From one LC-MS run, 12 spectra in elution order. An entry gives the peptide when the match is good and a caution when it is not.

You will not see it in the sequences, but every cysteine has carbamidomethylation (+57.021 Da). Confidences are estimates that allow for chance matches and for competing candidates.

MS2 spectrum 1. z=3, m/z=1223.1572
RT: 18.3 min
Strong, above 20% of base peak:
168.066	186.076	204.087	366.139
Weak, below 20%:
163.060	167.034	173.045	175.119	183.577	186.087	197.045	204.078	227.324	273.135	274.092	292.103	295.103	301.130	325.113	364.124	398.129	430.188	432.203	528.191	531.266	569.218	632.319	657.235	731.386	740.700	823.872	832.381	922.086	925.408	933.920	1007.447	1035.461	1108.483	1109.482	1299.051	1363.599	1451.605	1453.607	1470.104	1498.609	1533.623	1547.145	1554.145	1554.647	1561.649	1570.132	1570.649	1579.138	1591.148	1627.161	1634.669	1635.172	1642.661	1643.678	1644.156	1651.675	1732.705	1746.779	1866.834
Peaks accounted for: 366.139 is HexHexNAc oxonium | 204.087 is HexNAc oxonium | 168.066 is HexNAc-2H2O oxonium | 186.076 is HexNAc-H2O oxonium | 274.092 is NeuAc-H2O oxonium | 432.203 is y3 | 933.920 is Y1^2 | 657.235 is HexHexNAcNeuAc oxonium | 1866.834 is Y1 | 292.103 is NeuAc oxonium | 731.386 is y6 | 301.130 is b2 | 273.135 is a2 | 528.191 is Hex2HexNAc oxonium | 1035.461 is Y2^2 | 632.319 is y5 | 832.381 is Y0^2 | 531.266 is y4 | 175.119 is y1
Putative peptide: HYTN[Glycan:HexNAc3Hex5NeuAc2]SSQDVTVPCR as its M+2 isotope
Probability correct: 90%
Elemental formula: C144H229N27O81S
Backbone bonds with an ion: 6 of 13

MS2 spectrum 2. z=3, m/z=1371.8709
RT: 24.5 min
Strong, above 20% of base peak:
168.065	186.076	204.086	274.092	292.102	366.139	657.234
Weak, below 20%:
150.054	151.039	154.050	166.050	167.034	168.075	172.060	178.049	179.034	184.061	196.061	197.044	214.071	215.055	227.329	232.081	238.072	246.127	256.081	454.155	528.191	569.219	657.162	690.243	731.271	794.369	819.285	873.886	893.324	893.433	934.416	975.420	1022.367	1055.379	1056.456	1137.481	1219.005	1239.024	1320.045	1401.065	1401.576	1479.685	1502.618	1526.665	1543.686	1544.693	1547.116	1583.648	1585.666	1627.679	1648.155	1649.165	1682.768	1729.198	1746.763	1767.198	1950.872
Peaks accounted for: no ion series assigned
Putative peptide: no confident match

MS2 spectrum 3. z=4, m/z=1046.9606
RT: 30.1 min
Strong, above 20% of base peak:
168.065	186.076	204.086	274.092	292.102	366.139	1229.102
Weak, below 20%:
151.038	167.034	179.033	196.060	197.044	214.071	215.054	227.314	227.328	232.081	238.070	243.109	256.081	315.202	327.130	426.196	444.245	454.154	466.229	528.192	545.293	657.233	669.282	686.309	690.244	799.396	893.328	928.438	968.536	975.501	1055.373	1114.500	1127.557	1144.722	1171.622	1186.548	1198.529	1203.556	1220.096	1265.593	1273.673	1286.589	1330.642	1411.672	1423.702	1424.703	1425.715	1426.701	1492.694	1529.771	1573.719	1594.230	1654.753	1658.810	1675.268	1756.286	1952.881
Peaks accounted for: 204.086 is HexNAc oxonium | 366.139 is HexHexNAc oxonium | 168.065 is HexNAc-2H2O oxonium | 1229.102 is Y1^2 | 186.076 is HexNAc-H2O oxonium | 1492.694 is Y4^2 | 1573.719 is Y5^2 | 528.192 is Hex2HexNAc oxonium | 315.202 is y3 | 1411.672 is Y3^2 | 1330.642 is Y2^2 | 1127.557 is Y0^2 | 1286.589 is b13 | 799.396 is b8 | 545.293 is y5 | 968.536 is y9 | 686.309 is b7 | 1114.500 is b11 | 444.245 is y4 | 928.438 is b9 | 243.109 is int NQ | 327.130 is b4-18 | 669.282 is b7-17 | 426.196 is b5-18
Putative peptide: ADGTVNQIEGEATPVNLTEPAK plus an N-glycan near 1931 Da; its composition is open
Probability correct: 90%

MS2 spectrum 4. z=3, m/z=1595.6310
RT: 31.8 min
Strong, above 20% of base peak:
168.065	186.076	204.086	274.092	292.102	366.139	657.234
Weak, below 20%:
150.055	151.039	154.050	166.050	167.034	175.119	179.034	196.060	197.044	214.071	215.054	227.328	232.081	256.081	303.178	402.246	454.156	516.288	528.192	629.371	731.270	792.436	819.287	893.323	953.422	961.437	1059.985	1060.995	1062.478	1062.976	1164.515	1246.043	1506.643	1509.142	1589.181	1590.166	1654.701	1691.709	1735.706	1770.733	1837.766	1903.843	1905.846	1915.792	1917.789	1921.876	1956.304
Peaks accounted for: no ion series assigned
Putative peptide: unknown

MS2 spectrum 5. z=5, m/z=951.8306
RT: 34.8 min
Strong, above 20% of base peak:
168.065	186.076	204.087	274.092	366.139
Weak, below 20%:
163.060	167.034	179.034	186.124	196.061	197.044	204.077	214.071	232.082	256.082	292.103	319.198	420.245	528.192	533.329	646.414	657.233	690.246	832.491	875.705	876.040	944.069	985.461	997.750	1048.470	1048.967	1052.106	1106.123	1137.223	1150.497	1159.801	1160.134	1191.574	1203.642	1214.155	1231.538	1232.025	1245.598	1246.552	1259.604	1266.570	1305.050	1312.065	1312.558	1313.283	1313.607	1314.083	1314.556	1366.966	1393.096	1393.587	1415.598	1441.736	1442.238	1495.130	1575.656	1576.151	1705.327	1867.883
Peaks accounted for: no ion series assigned
Putative peptide: no confident match

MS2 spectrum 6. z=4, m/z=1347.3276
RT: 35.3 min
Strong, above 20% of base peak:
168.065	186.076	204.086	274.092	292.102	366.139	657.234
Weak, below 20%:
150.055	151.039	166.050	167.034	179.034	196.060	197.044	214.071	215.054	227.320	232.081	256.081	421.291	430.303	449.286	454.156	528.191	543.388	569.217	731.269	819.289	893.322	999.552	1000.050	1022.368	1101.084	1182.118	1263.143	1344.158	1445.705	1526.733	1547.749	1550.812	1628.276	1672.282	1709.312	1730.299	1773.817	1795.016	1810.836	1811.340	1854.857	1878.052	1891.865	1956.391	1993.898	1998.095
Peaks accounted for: 366.139 is HexHexNAc oxonium | 204.086 is HexNAc oxonium | 274.092 is NeuAc-H2O oxonium | 168.065 is HexNAc-2H2O oxonium | 657.234 is HexHexNAcNeuAc oxonium | 292.102 is NeuAc oxonium | 186.076 is HexNAc-H2O oxonium | 1000.050 is Y1^2 iso1 | 1998.095 is Y1 | 528.191 is Hex2HexNAc oxonium | 999.552 is Y1^2 | 1263.143 is Y4^2 | 1101.084 is Y2^2 | 543.388 is y5 | 1344.158 is Y5^2 | 449.286 is b4 | 1182.118 is Y3^2 | 1795.016 is Y0 | 421.291 is a4 | 430.303 is y4
Putative peptide: VVLHPNYSQVDIGLIK carrying about 3591 Da of N-glycan of unsettled composition
Probability correct: 90%

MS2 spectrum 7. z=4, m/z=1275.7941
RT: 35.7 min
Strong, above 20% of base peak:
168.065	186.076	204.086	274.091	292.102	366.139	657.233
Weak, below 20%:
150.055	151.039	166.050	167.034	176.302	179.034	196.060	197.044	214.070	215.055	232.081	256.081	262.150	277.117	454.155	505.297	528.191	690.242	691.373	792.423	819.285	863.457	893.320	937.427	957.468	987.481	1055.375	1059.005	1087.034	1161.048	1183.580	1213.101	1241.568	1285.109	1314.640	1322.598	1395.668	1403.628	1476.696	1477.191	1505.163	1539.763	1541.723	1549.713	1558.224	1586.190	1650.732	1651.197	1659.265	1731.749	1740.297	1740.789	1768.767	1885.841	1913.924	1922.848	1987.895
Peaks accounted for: no ion series assigned
Putative peptide: no peptide assigned

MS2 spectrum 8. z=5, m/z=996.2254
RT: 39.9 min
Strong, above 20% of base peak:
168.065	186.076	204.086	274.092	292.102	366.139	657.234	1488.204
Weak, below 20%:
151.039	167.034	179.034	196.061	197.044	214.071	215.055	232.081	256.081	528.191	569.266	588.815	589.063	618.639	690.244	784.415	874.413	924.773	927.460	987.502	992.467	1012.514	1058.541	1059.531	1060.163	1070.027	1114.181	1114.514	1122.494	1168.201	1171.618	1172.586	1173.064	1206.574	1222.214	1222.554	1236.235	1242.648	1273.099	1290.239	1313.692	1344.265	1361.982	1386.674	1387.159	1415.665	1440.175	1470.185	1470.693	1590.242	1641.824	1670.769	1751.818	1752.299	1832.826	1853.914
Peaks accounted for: 204.086 is HexNAc oxonium | 366.139 is HexHexNAc oxonium | 274.092 is NeuAc-H2O oxonium | 168.065 is HexNAc-2H2O oxonium | 657.234 is HexHexNAcNeuAc oxonium | 186.076 is HexNAc-H2O oxonium | 292.102 is NeuAc oxonium | 1488.204 is Y1^2 | 874.413 is y8 | 927.460 is y18^2 | 528.191 is Hex2HexNAc oxonium | 1168.201 is Y4^3 | 1222.554 is Y5^3 iso1 | 1386.674 is Y0^2 | 992.467 is Y1^3 | 1832.826 is Y5^2 | 1853.914 is y18 | 987.502 is y9 | 1751.818 is Y4^2 | 1114.514 is Y3^3 iso1 | 618.639 is y18^3 | 1313.692 is y13 | 1058.541 is y10 | 1273.099 is y25^2 | 1060.163 is Y2^3 | 1222.214 is Y5^3 | 1242.648 is y12 | 1641.824 is y16 | 1670.769 is Y3^2 | 569.266 is y5 | 1012.514 is y20^2 | 924.773 is Y0^3 | 1070.027 is y21^2 | 1171.618 is y11 | 1114.181 is Y3^3
Putative peptide: N[Glycan:HexNAc4Hex5NeuAc2]ISDGFDGIPDNVDAALALPAHSYSGR
Probability correct: 90%
Elemental formula: C204H318N40O103
Precursor mass error: +0.6 ppm
Backbone bonds with an ion: 12 of 26

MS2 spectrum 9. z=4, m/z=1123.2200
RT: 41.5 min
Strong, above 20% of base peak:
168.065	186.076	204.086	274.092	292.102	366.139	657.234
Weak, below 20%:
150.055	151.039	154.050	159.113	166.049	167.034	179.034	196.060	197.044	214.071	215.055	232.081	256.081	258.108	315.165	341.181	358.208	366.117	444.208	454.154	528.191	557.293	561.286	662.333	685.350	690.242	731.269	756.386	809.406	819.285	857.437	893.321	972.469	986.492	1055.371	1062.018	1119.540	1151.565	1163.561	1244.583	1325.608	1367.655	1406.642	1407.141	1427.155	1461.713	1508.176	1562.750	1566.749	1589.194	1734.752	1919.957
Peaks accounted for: 366.139 is HexHexNAc oxonium | 204.086 is HexNAc oxonium | 274.092 is NeuAc-H2O oxonium | 168.065 is HexNAc-2H2O oxonium | 657.234 is HexHexNAcNeuAc oxonium | 292.102 is NeuAc oxonium | 186.076 is HexNAc-H2O oxonium | 1062.018 is Y1^2 | 528.191 is Hex2HexNAc oxonium | 444.208 is b4 | 1407.141 is Y5^2 iso1 | 1325.608 is Y4^2 | 1919.957 is Y0 | 1244.583 is Y3^2 | 258.108 is int QE | 358.208 is y3 | 557.293 is b5 | 756.386 is b7 | 315.165 is b3 | 986.492 is b9-18 | 1562.750 is b13 | 1406.642 is Y5^2 | 1163.561 is Y2^2 | 159.113 is a2 | 1151.565 is b10 | 1461.713 is b12 | 341.181 is y3-17 | 857.437 is b8 | 685.350 is b6
Putative peptide: SVQEIQATFFYFTPN[Glycan:HexNAc5Hex6NeuAc2]K
Probability correct: 90%
Elemental formula: C189H289N27O97
Precursor mass error: -0.1 ppm
Backbone bonds with an ion: 9 of 15

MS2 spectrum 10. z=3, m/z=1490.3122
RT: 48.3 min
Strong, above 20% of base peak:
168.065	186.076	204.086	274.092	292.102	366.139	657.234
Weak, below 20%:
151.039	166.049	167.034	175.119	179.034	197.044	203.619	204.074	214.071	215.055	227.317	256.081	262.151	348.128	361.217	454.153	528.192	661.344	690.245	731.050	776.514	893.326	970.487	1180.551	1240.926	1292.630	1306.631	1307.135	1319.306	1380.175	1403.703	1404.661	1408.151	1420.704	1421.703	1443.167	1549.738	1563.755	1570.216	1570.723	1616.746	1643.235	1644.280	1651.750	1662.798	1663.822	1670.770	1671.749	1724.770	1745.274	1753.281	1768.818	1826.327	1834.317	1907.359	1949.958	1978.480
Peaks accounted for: 204.086 is HexNAc oxonium | 366.139 is HexHexNAc oxonium | 168.065 is HexNAc-2H2O oxonium | 274.092 is NeuAc-H2O oxonium | 186.076 is HexNAc-H2O oxonium | 657.234 is HexHexNAcNeuAc oxonium | 292.102 is NeuAc oxonium | 528.192 is Hex2HexNAc oxonium | 1570.723 is Y4^2 iso1 | 1549.738 is y12 | 1307.135 is Y1^2 iso1 | 175.119 is y1 | 262.151 is y2 | 1421.703 is y11 iso1 | 1306.631 is Y1^2 | 1420.704 is y11 | 1949.958 is y16 | 1570.216 is Y4^2 | 361.217 is y3 | 1662.798 is y13 | 1292.630 is y10 | 1408.151 is Y2^2 | 661.344 is y5
Putative peptide: MLNTSSLLEQLNEQFNWVSR with an N-glycan of about 2060 Da, composition not settled
Probability correct: 90%

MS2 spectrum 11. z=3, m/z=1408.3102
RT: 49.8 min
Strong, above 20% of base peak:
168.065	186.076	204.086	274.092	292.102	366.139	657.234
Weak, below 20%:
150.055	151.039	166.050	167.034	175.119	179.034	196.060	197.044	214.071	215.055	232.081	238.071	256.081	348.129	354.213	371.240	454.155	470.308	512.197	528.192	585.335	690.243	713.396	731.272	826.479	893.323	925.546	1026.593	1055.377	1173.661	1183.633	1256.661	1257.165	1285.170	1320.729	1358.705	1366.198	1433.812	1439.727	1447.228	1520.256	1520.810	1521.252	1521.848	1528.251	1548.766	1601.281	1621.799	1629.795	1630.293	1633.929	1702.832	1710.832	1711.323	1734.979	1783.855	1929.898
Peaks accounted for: 204.086 is HexNAc oxonium | 366.139 is HexHexNAc oxonium | 168.065 is HexNAc-2H2O oxonium | 274.092 is NeuAc-H2O oxonium | 186.076 is HexNAc-H2O oxonium | 657.234 is HexHexNAcNeuAc oxonium | 292.102 is NeuAc oxonium | 371.240 is y3 | 470.308 is y4 | 528.192 is Hex2HexNAc oxonium | 1320.729 is y11 | 1173.661 is y10 | 826.479 is y7 | 1026.593 is y9 | 1183.633 is Y1^2 | 1447.228 is Y4^2 | 175.119 is y1 | 713.396 is y6 | 1528.251 is Y5^2 | 1433.812 is y12 | 585.335 is y5 | 1257.165 is Y1+Fuc^2 iso1 | 925.546 is y8 | 1633.929 is y14 | 1366.198 is Y3^2 | 1285.170 is Y2^2 | 512.197 is HexHexNAcFuc oxonium | 1734.979 is y15 | 354.213 is y3-17 | 1256.661 is Y1+Fuc^2
Putative peptide: VSN[Glycan:HexNAc4Hex5Fuc1NeuAc1]QTLSLFFTVLQDVPVR
Probability correct: 90%
Elemental formula: C178H288N30O86
Precursor mass error: +0.1 ppm
Backbone bonds with an ion: 13 of 18

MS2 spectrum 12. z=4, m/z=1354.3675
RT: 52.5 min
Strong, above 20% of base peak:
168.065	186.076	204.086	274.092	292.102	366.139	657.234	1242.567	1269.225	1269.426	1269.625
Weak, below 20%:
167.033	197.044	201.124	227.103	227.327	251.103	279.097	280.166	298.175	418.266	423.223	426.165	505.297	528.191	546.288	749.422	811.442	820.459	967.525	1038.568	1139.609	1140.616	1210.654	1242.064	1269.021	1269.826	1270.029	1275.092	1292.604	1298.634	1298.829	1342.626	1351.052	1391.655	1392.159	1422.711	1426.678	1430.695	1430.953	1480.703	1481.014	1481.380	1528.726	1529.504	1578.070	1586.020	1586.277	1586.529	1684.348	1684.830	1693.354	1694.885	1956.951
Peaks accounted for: no ion series assigned
Putative peptide: no confident match

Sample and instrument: The sample: material: plasma. Proteins were proteolysed with trypsin. Fragmented by HCD.